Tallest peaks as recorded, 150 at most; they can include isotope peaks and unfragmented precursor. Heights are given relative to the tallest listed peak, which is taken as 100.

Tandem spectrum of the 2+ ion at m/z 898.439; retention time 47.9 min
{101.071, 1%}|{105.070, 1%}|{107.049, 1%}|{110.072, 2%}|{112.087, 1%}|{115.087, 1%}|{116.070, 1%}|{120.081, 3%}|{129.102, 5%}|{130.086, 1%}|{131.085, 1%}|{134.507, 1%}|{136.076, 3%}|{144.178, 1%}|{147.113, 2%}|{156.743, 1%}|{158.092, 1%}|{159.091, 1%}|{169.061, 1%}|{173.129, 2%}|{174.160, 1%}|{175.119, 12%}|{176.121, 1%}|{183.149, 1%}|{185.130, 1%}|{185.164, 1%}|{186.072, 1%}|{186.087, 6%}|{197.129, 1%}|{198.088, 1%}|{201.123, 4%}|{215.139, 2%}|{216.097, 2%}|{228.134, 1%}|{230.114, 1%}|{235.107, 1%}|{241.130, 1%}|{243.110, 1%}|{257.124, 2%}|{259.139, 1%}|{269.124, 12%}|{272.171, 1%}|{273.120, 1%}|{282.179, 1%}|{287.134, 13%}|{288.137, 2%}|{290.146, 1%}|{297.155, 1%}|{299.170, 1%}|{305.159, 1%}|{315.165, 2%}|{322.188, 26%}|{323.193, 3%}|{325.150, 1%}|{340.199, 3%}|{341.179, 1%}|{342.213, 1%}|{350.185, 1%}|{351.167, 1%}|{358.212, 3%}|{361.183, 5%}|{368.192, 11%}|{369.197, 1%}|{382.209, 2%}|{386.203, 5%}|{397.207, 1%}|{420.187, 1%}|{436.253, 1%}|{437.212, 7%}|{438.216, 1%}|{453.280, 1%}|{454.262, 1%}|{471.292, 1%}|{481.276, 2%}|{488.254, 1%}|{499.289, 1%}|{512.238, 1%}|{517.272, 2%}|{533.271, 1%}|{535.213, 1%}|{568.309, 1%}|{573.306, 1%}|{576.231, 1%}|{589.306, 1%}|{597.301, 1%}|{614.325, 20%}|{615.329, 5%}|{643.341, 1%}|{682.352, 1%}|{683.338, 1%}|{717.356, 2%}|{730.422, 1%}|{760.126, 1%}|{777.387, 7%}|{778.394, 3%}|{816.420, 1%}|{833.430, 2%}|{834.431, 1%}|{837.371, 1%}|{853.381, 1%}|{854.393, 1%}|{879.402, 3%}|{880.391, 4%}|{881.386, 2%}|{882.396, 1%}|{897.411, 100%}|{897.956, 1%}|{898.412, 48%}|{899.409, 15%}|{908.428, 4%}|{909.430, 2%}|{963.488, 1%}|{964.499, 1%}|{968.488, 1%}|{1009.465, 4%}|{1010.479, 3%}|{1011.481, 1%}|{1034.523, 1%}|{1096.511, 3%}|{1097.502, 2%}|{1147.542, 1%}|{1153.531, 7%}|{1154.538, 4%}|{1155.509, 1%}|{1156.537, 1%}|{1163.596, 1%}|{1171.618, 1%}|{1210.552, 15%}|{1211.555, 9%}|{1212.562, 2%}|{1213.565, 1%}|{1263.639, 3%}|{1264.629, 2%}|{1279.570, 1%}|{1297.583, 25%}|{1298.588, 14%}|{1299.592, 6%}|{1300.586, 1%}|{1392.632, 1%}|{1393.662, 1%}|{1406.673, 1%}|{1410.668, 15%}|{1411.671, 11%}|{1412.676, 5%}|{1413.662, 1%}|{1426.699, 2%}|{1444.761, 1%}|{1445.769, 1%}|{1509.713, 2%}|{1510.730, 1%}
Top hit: ANTVLSGGSTM[Oxidation]FPGLGDR
Probability: 0.99
Calculated monoisotopic mass: 1794.8570 Da; Explained intensity: 43%; Backbone bonds with an ion: 12 of 17; Order not fixed by the main ion series: A1-N2, S9-T10, M11-F12, G14-G16
Annotation: y1 = 175.119 | y2 = 290.146 | y5 = 517.272 | y6 = 614.325 | y8 = 908.428 | y10 = 1096.511 | y11 = 1153.531 | y12 = 1210.552 | y13 = 1297.583 | y14 = 1410.668 | b2 = 186.087 | b3 = 287.134 | b4 = 386.203 | b5 = 499.289 | b7 = 643.341 | y2-NH3 = 273.120 | y6-NH3 = 597.301 | y13-H2O = 1279.570 | b2-NH3 = 169.061 | b3-H2O = 269.124 | b4-H2O = 368.192 | b5-H2O = 481.276 | b6-H2O = 568.309 | b8-H2O = 682.352 | b8-NH3 = 683.338 | a2 = 158.092 | a3 = 259.139 | a5 = 471.292 | internal TV-CO = 173.129 | internal NT-H2O = 198.088 | internal TV = 201.123 | internal NT = 216.097 | internal GLG = 228.134 | internal NTV-H2O = 297.155 | internal NTV = 315.165 | immonium R-NH3 = 112.087 | immonium F = 120.081 | y1 M+1 = 176.121 | b3 M+1 = 288.137 | b4-H2O M+1 = 369.197 | y6 M+1 = 615.329 | y8 M+1 = 909.430 | y11 M+1 = 1154.538 | y12 M+1 = 1211.555 | y12 M+2 = 1212.562 | y12 M+3 = 1213.565 | y13 M+1 = 1298.588 | y13 M+2 = 1299.592 | y13 M+3 = 1300.586 | y14 M+1 = 1411.671 | y14 M+2 = 1412.676

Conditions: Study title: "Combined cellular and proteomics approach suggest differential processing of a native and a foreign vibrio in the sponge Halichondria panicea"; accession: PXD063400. The sample: organism: Halichondria panicea; material: dissociated sponge cells. Protein cleavage by trypsin. MS2 spectra: HCD, acquired on Q Exactive Plus.